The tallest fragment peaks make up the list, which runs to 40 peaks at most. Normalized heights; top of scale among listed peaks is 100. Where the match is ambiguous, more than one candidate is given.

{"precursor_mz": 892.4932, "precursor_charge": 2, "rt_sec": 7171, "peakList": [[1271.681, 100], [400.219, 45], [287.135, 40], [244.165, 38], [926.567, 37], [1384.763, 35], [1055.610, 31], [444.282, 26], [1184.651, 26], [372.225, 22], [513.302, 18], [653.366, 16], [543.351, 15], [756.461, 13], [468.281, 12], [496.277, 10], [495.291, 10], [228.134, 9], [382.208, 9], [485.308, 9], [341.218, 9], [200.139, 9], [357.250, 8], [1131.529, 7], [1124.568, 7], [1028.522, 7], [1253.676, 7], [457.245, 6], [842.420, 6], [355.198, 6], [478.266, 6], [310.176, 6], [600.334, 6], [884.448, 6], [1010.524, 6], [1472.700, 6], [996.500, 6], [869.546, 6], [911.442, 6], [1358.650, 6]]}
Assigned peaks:
y2: 244.165
y3: 357.250
y4: 444.282
y5: 543.351
y7: 756.461
y8: 869.546
y9: 926.567
y10: 1055.610
y11: 1184.651
y12: 1271.681
y13: 1384.763
b3: 287.135
b4: 400.219
b5: 513.302
b6: 600.334
b10: 1028.522
y12-H2O: 1253.676
b4-H2O: 382.208
b5-H2O: 495.291
b5-NH3: 496.277
b10-H2O: 1010.524
a4: 372.225
a5: 485.308
int(NL-CO): 200.139
int(NL): 228.134
int(NLL): 341.218
Match: TANLLSEEGLNVVSLPK (confidence 99%)
Explained intensity: 84% | Observed mass: 1782.972 Da | Order not fixed by the main ion series: T1-N3, N11-V12, P16-K17

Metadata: Proteins were subjected to digestion with trypsin. Acquired on Orbitrap Fusion.